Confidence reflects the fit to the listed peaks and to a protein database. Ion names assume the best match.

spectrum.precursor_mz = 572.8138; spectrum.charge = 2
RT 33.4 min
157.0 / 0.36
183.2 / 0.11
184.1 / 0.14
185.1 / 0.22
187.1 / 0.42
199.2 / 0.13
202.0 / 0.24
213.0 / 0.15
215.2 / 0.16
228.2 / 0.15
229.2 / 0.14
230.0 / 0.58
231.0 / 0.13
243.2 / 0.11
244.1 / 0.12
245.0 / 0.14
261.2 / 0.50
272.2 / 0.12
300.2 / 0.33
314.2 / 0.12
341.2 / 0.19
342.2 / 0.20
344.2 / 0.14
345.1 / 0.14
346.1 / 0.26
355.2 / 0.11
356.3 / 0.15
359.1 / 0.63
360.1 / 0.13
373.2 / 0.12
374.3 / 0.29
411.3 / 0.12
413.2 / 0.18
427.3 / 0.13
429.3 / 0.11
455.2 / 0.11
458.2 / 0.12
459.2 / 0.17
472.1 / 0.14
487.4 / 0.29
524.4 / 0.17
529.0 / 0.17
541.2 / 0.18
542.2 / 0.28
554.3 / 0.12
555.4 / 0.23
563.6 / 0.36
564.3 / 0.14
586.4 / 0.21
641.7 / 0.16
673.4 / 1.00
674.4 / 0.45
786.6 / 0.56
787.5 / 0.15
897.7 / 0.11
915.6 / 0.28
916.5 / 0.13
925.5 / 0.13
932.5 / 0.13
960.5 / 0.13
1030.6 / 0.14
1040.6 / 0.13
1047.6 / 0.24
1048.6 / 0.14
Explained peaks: 202.0 = a_2, 213.0 = b_2-17, 230.0 = b_2, 243.2 = y_2-18, 244.1 = y_2-17, 261.2 = y_2, 341.2 = b_3-18, 342.2 = b_3-17, 356.3 = y_3-18, 359.1 = b_3, 360.1 = b_3 M+1, 374.3 = y_3, 455.2 = b_4-17, 472.1 = b_4, 487.4 = y_4, 541.2 = b_5-18, 542.2 = b_5-17, 563.6 = parent-18^2, 586.4 = y_5, 673.4 = y_6, 674.4 = y_6 M+1, 786.6 = y_7, 787.5 = y_7 M+1, 915.6 = y_8, 916.5 = y_8 M+1, 1030.6 = y_9
Matches:
#1 NDEISVLINK | 0.99
Modifications: none; Molecular formula: C49H85N13O18; Precursor error: -0.4 ppm; Share of listed intensity explained: 55%; Order not shown by the fragments: N9-K10

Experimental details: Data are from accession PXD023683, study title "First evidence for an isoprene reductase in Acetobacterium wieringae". Recorded for this sample: organism: enrichment culture (Acetobacterium wieringae and Comamonas sp.); material: cells; medium: H2/bicarbonate minimal medium; treatment: isoprene; time: 10 days. Proteolysis was carried out with trypsin. Note that the data were acquired on Orbitrap Fusion Lumos with HCD fragmentation. Fragment m/z values are accurate only to about 0.5.